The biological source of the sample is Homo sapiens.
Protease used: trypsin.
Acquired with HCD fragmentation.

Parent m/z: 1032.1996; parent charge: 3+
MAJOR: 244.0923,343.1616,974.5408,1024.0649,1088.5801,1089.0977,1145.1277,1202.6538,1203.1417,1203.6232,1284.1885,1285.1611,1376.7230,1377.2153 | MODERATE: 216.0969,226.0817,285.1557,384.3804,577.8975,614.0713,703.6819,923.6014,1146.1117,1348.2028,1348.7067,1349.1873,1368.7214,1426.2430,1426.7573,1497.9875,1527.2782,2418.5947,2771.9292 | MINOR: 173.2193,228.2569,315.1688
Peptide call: NEVGQYDLEVTTFQLAVLFAWNQRPR
Reliability: probable
Next best: n/a
Mods: none | Formula: C141H212N38O41 | Theoretical neutral mass: 3093.5672 Da | Error: +3.1 ppm | Share of listed intensity explained: 65% | Protein match: Cullin-5 (CUL5, Q93034) | Species: Homo sapiens | Observed mass: 3093.577 Da | Residues whose order the peaks leave open: N1-E2, T11-R26
Fragment assignments:
mz,ion
1377.2153,y23++ 13C
1284.1885,y21++
244.0923,b2
1376.7230,y23++
343.1616,b3
974.5408,y16++
1088.5801,y18++
1202.6538,y20++
1024.0649,y17++
1145.1277,y19++
216.0969,a2
1348.7067,y22++ 13C
226.0817,b2-H2O
1426.2430,y24++
285.1557,internal VGQ
1348.2028,y22++
315.1688,a3